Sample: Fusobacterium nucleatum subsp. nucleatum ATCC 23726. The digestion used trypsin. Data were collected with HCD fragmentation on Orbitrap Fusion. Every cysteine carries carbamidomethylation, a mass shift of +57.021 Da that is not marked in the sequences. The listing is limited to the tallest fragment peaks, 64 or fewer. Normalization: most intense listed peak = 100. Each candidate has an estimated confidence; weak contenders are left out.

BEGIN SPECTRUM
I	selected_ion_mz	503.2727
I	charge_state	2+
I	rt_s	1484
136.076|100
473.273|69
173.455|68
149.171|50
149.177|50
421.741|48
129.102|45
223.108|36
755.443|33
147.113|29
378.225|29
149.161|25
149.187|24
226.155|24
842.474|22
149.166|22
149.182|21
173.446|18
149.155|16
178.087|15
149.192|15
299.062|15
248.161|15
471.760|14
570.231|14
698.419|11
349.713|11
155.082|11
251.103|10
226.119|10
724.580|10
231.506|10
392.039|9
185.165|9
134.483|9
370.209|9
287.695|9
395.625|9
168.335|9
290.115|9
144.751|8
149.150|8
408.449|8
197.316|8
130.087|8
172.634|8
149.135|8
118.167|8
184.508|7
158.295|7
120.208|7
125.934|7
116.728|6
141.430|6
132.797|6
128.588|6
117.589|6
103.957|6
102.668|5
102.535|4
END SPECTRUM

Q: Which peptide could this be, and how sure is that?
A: YSGPKPQTK - 99%

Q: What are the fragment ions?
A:
129.10,y1-H2O
130.09,y1-NH3
136.08,imm(Y)
147.11,y1
223.11,a2
248.16,y2
251.10,b2
290.12,b3-H2O
349.71,y6(2+)
370.21,internal SGPK
378.23,y7(2+)
421.74,y8(2+)
473.27,y4
698.42,y6
755.44,y7
842.47,y8